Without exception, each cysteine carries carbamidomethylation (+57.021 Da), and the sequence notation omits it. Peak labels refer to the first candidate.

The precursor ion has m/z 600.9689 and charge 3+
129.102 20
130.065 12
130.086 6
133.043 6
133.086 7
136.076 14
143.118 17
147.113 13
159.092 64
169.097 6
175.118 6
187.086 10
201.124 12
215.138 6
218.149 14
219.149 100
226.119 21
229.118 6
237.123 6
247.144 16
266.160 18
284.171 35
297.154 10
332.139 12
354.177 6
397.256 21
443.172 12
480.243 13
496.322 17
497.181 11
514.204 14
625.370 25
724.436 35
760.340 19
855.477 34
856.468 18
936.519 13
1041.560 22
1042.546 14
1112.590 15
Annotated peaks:
147.113: y1 +K
284.171: y2 +H
397.256: y3 +L
496.322: y4 +V
625.370: y5 +E
724.436: y6 +V
855.477: y7 +M
1041.560: y8 +W
1112.590: y9 +A
247.144: b2 +FV
760.340: b7
129.102: y1-H2O
130.086: y1-NH3
266.160: y2-H2O
219.149: a2
201.124: internal-VE-CO
226.119: internal-PQ
229.118: internal-VE
297.154: internal-PQA
354.177: internal-GPQA
443.172: internal-CGPQ
133.043: C(cam) immonium
159.092: W immonium
Ranking:
  FVCGPQAWMVEVLHK (prob. 0.99)
Modified residues: only the fixed ones
Elemental formula: C83H125N21O20S2
Calculated mass: 1799.8851 Da
Matched intensity: 74%
Specificity: one end was not made by the enzyme
Order not shown by the fragments: F1-V2, C3-Q6

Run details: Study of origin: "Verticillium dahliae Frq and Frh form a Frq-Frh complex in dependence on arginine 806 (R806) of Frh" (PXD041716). The specimen is from Verticillium dahliae JR2. Sample details: strain: JR2; material: mycelium; medium: simulated xylem medium; time: 2 days; extract: GFP pull-down eluate. For digestion, trypsin was used. Note that the instrument was Q Exactive HF. Charge deconvolution was applied to those fragments whose charge was readable.